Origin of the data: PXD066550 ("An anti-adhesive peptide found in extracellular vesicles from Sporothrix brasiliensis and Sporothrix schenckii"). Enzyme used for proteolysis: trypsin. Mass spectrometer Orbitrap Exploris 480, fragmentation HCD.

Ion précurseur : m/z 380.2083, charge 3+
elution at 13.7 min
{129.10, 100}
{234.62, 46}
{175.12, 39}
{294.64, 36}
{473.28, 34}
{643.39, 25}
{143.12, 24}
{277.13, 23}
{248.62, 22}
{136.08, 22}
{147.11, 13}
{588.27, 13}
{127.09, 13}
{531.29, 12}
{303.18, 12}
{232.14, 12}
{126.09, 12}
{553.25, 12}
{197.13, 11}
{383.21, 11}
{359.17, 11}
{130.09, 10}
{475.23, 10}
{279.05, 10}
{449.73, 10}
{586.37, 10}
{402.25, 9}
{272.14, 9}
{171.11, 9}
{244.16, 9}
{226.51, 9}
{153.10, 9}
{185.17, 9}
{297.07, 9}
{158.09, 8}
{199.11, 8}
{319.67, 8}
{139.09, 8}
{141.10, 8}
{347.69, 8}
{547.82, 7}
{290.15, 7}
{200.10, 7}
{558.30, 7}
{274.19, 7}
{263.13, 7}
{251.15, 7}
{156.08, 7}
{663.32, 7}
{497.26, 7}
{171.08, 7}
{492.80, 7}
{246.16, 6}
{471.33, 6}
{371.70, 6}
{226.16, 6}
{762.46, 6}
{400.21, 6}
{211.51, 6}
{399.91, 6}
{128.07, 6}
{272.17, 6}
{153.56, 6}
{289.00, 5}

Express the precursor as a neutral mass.
Take the m/z, subtract 1.00728, multiply what remains by 3, and you get 1137.603 Da.

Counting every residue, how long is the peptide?
10 residues long.

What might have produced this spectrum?
RDSHGIAQVR
How sure: firm
Lower-ranked matches: none found

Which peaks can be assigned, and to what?
158.09 y1-NH3; 175.12 y1; 248.62 b4 2+; 272.14 b2; 274.19 y2; 277.13 b5 2+; 359.17 b3; 402.25 y3; 473.28 y4; 553.25 b5; 586.37 y5; 643.39 y6

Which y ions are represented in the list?
y1, y2, y3, y4, y5 and y6.

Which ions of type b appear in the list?
b2, b3, b4 and b5.

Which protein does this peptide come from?
Ribosomal 40S subunit protein S13 (RPS13, A0ABP0BUM8, Sporothrix eucalyptigena), residues 55 to 64 (not unique: other genes encoding it, 1).